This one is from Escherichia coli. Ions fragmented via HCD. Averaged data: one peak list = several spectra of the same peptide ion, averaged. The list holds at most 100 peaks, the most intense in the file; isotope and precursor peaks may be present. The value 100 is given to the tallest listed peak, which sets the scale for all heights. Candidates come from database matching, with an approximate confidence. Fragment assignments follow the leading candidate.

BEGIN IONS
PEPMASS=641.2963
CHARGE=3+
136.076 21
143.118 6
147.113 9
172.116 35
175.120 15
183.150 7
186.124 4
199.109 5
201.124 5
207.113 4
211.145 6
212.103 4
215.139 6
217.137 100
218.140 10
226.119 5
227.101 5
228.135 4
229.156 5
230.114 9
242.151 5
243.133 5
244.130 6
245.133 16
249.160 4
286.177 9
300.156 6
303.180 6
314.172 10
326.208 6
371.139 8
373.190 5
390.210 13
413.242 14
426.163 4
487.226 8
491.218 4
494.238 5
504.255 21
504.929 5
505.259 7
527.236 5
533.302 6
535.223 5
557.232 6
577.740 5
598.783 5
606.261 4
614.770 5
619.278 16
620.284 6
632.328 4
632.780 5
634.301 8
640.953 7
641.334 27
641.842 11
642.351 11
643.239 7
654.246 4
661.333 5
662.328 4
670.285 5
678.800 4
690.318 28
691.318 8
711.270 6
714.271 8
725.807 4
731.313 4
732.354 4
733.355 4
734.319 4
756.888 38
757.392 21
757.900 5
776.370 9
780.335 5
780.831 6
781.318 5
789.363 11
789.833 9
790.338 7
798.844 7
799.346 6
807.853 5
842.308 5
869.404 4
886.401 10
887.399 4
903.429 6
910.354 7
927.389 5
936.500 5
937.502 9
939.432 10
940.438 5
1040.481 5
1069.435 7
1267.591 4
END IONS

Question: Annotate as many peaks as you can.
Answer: 175.120: y1; 303.180: y3; 390.210: y4; 504.255: y5; 619.278: y6; 690.318: y7; 903.429: y9; 245.133: b2; 373.190: b3; 487.226: y5-NH3; 886.401: y9-NH3; 217.137: a2; 218.140: a2 iso1; 505.259: y5 iso1; 620.284: y6 iso1; 691.318: y7 iso1; 887.399: y9-NH3 iso1

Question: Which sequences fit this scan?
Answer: MIQEQT[Formyl]M[Oxidation]LNVADNSGAR
Chance of being right: 95%
Other contenders: [Formyl]-MIQEQTM[Oxidation]LNVADNSGAR - 5%

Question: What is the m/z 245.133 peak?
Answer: m/z 245.133 corresponds to b2, i.e. the first 2 residues (MI), charge 1+.

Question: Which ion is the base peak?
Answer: m/z 217.137 is a2: the first 2 residues (MI), charge 1+, minus CO.